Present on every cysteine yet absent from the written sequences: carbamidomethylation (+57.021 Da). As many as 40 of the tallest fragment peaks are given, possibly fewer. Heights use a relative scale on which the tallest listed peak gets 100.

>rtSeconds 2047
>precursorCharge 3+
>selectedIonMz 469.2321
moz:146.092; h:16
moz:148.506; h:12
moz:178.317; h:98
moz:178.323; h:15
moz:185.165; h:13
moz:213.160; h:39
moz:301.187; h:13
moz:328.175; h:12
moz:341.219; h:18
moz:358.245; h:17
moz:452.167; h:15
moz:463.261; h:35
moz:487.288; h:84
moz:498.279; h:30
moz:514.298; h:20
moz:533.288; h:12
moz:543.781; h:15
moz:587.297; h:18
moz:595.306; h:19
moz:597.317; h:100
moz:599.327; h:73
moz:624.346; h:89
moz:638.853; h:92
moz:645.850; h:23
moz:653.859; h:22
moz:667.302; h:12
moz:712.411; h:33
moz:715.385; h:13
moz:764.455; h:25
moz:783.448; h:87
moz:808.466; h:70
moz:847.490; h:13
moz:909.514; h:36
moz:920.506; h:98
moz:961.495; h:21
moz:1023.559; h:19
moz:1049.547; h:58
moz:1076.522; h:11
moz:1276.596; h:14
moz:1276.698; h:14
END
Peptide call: SESELERLDAEK [very likely, 90%]
Monoisotopic mass: 1404.6733 Da
Bonds covered: 6 of 11
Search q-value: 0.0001
Observed mass: 1404.674 Da
Ions assigned:
- 543.78: z9(2+)
- 587.30: z10(2+)
- 595.31: y10(2+)
- 715.39: z6
- 961.50: c8
- 1076.52: c9
- 1276.60: c11

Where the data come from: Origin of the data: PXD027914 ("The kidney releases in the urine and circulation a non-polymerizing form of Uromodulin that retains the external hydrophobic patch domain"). Experimental condition: organism: Homo sapiens; method: Orbitrap Fusion Lumos, trypsin digest, EThcD. The sample was digested using trypsin. Fragmentation technique: EThcD.